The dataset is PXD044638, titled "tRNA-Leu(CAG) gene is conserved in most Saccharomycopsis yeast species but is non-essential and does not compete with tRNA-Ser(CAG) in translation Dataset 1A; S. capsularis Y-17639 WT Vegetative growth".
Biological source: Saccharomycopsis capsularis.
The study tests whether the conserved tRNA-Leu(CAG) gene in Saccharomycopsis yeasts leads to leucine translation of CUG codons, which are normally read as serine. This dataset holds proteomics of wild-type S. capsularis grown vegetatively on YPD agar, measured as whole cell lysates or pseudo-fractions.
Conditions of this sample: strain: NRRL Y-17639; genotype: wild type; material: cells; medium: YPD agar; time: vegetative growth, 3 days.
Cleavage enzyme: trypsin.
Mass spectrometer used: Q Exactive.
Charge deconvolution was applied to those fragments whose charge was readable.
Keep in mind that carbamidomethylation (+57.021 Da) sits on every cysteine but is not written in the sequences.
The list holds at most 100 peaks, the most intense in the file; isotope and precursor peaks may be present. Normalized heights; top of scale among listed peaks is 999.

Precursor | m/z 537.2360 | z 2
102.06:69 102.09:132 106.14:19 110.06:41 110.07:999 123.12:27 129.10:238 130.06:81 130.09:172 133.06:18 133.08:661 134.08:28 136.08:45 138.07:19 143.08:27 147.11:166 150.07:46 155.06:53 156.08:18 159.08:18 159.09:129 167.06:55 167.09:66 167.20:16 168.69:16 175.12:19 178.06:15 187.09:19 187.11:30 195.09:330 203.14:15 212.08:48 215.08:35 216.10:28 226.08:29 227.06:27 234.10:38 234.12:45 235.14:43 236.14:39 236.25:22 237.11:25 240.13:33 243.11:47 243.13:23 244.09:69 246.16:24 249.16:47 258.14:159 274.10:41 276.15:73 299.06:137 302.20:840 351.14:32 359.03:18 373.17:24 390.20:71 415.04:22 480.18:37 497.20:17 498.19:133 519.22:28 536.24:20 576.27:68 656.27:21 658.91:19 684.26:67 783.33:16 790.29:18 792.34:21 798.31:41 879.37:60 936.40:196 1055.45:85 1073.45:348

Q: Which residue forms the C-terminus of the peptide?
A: Lysine (K)

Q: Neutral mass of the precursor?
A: 1072.457 Da, calculated as (m/z − 1.00728) × 2.

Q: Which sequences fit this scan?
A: HGSSEWNEK
ID confidence: 99%

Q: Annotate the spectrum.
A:
y1	147.11
y2	276.15
y3	390.20
y4	576.27
y6	792.34
y7	879.37
y8	936.40
b2	195.09
b5	498.19
b6	684.26
b7	798.31
y1-H2O	129.10
y1-NH3	130.09
y2-H2O	258.14
y3-NH3	373.17
b4-H2O	351.14
b5-H2O	480.18
a2	167.09
a6	656.27
precursor	1073.45
int(NE-CO)	216.10
int(NE-H2O)	226.08
int(NE)	244.09
imm. E	102.06
imm. H	110.07
imm. W	159.09